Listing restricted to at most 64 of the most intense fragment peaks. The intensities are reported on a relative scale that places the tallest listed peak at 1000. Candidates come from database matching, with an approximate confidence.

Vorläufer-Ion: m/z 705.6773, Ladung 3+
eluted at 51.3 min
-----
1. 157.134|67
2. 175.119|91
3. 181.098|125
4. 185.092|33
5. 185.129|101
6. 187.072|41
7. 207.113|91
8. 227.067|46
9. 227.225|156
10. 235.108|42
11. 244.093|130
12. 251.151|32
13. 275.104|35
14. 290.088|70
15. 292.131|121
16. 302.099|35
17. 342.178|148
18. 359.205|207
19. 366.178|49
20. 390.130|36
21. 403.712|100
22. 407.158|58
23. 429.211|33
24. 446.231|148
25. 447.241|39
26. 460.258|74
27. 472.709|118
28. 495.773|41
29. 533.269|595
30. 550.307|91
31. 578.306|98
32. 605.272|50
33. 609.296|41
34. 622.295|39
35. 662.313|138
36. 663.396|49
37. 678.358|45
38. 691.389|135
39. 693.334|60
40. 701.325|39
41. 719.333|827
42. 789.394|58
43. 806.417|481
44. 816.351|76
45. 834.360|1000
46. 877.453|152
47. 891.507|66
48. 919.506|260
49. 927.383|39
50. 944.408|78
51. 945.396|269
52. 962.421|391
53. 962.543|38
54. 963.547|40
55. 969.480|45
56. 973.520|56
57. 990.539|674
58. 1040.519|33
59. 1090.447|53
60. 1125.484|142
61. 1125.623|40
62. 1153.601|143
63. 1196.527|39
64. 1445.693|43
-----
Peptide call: LAQQHLDLAYQN[Deamidated]GESSPSR
Conf.: 99%
Other possibilities: none in contention
Modifications: deamidation on N12; Formula: C89H139N27O33; Mass error: +3.4 ppm; Order not fixed by the main ion series: L1-A2, Q3-H5, P17-S18
Assignments:
834.360 y8
719.333 y7
990.539 b9
533.269 y5
806.417 b7
962.421 y9
945.396 y9-NH3
919.506 b8
359.205 y3
342.178 y3-NH3
1153.601 b10
1125.484 y10
662.313 y6
691.389 b6
244.093 internal QN[Deamidated]
292.131 internal YQ
472.709 y9-H2O++
185.129 b2
403.712 b7++
578.306 b5
207.113 internal AY-CO
175.119 y1
944.408 y9-H2O
816.351 y8-H2O
460.258 b8++
157.134 a2
891.507 a8
407.158 internal YQN[Deamidated]
789.394 b7-NH3
973.520 b9-NH3
663.396 a6
366.178 internal HLD
235.108 internal AY
187.072 internal GE
495.773 b9++
963.547 a9 iso1
701.325 y7-H2O
1196.527 y11
962.543 a9
302.099 internal N[Deamidated]GE
185.092 internal SP
429.211 y4-NH3
251.151 internal HL

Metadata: Organism: Danio rerio. The digesting enzyme was trypsin. Which fragmentation method? HCD.